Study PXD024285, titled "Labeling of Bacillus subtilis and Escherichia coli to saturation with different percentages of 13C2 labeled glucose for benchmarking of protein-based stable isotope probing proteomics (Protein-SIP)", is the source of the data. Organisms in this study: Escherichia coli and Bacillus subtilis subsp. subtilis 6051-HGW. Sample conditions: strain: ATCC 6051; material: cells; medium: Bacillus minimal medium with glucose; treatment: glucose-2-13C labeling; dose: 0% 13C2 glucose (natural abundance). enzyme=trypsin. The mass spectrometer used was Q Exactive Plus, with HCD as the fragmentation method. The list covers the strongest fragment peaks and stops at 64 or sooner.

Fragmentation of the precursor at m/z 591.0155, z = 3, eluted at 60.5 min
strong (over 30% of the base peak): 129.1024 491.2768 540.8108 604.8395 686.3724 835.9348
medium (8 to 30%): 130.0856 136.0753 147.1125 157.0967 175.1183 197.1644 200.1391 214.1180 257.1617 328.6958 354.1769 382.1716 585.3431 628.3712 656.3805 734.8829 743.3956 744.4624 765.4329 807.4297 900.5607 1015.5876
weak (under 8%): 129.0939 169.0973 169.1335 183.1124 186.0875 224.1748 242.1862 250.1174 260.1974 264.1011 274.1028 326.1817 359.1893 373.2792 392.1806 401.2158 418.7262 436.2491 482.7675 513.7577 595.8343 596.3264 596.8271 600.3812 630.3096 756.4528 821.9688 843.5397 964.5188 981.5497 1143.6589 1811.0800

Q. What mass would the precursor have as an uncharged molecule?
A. (m/z − 1.00728) × 3 = 1770.025 Da.

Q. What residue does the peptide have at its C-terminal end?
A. K (lysine).

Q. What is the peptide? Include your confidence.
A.
1. KLSEGIKN(deam)GVGNSILIK (very strong)

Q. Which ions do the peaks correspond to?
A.
y1-H2O	129.1024
y1	147.1125
int GVG	214.1180
y1-NH3	130.0856
y10	1015.5876
y15²⁺	765.4329
y7	744.4624
b6	628.3712
y9	900.5607
precursor-NH3³⁺	585.3431
y2	260.1974
int SEG	274.1028
b7	756.4528
y3	373.2792
y16²⁺	821.9688
b8²⁺	436.2491
b2	242.1862
y11	1143.6589
b2-H2O	224.1748
y8	843.5397

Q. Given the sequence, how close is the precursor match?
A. The theoretical m/z is 591.0156, which gives an error of -0.2 ppm.

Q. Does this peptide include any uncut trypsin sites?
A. Cleavage was missed after K1 and K7, for a total of 2.

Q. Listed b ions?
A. b2, b6, b7 and b8.

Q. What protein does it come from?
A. Enolase (eno, P37869, Bacillus subtilis), residues 323 to 339.